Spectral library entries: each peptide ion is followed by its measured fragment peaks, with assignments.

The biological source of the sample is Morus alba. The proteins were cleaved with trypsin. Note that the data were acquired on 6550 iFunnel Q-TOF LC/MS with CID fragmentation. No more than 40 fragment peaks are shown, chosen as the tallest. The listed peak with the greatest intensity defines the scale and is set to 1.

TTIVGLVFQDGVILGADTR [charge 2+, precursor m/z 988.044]
72.079=0.36 "immonium V"
86.096=0.57 "immonium L/I"
112.076=0.38
185.087=0.24
203.106=0.43 "b2"
276.166=0.96 "y2"
298.174=0.87 "b3-H2O"
316.184=0.53 "b3"
352.209=0.39
415.252=0.31 "b4"
452.284=0.28
454.264=0.35 "b5-H2O"
470.299=0.25
519.250=1.00 "y5"
549.336=0.28
557.361=0.25 "a6"
567.346=0.76 "b6-H2O"
585.354=0.57 "b6"
632.334=0.82 "y6"
666.422=0.50 "b7-H2O"
684.436=0.30 "b7"
745.414=0.62 "y7"
830.470=0.32 "y16++"
901.502=0.42 "y9"
931.571=0.24
950.002=0.38
976.678=0.23
979.036=0.30 "precursor-H2O++"
983.445=0.29
983.766=0.23
1016.526=0.29 "y10"
1067.739=0.36
1144.587=0.65 "y11"
1230.670=0.35 "b12"
1235.047=0.28
1291.659=0.96 "y12"
1343.739=0.45 "b13"
1390.747=0.41 "y13"
1391.726=0.40
1560.832=0.61 "y15"
Reliability: secure, 99%